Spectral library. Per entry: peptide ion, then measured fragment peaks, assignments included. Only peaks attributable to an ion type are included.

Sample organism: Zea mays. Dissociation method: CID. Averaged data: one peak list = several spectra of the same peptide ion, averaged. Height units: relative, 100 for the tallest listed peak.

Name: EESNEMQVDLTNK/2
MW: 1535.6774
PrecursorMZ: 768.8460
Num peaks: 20
344.191 16 y3-H2O
346.123 24 b3
362.194 76 y3
363.203 23 y3 iso1
462.162 21 int(SNEM)
475.285 16 y4
571.191 86 b5-H2O
589.206 23 b5
590.302 49 y5
596.285 18 y10 2+
639.791 38 y11 2+
672.339 41 y6-NH3
689.376 100 y6
702.235 19 b6-H2O
760.331 18 precursor-NH3 2+
800.415 25 y7-NH3
817.432 93 y7
831.276 39 b7-NH3
948.475 81 y8
1077.505 23 y9
Chance of being right: 99%